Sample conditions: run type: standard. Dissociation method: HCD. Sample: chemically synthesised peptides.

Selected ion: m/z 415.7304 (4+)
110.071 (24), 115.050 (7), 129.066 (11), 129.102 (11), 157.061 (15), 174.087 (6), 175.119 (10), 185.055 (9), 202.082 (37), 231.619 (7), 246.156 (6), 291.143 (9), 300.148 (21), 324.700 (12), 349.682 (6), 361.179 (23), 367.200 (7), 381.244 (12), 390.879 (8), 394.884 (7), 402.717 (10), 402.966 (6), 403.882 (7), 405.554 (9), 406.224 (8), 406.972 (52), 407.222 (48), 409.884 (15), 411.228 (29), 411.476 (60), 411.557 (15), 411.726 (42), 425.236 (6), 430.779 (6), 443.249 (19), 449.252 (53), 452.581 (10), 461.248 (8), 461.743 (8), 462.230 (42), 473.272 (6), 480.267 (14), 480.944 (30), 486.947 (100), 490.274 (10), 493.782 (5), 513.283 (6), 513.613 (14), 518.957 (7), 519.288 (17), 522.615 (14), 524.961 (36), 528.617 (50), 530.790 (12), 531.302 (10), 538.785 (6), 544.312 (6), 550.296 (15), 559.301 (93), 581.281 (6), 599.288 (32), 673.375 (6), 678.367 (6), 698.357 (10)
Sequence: SNLLRHQLVHTGER (prob. 99%)
Modified residues: none
Precursor mass error: -2.4 ppm
Bonds covered: 11 of 13
Residues whose order the peaks leave open: H6-Q7, G12-E13
Assigned peaks:
110.071 24 H immonium
115.050 7 unknown
129.066 11 unknown
129.102 11 unknown
157.061 15 unknown
174.087 6 a_2
175.119 10 y_1
185.055 9 b_2-NH3
202.082 37 b_2
231.619 7 y_4++
246.156 6 unknown
291.143 9 y_5-H2O++
300.148 21 y_5++
324.700 12 unknown
349.682 6 y_6++
361.179 23 y_3
367.200 7 unknown
381.244 12 unknown
390.879 8 unknown
394.884 7 unknown
402.717 10 unknown
402.966 6 unknown
403.882 7 unknown
405.554 9 unknown
406.224 8 y_7++
406.972 52 unknown
407.222 48 unknown
409.884 15 unknown
411.228 29 precursor-H2O++++
411.476 60 precursor-NH3++++
411.557 15 y_10+++
411.726 42 precursor-NH3++++ isotope
425.236 6 b_7++
430.779 6 unknown
443.249 19 unknown
449.252 53 y_11+++
452.581 10 unknown
461.248 8 y_8-H2O++
461.743 8 y_8-NH3++
462.230 42 y_4
473.272 6 unknown
480.267 14 unknown
480.944 30 unknown
486.947 100 y_12+++
490.274 10 unknown
493.782 5 unknown
513.283 6 unknown
513.613 14 unknown
518.957 7 unknown
519.288 17 unknown
522.615 14 unknown
524.961 36 y_13+++
528.617 50 unknown
530.790 12 unknown
531.302 10 unknown
538.785 6 y_9++
544.312 6 unknown
550.296 15 unknown
559.301 93 unknown
581.281 6 y_5-H2O
599.288 32 y_5
673.375 6 y_11++
678.367 6 unknown
698.357 10 y_6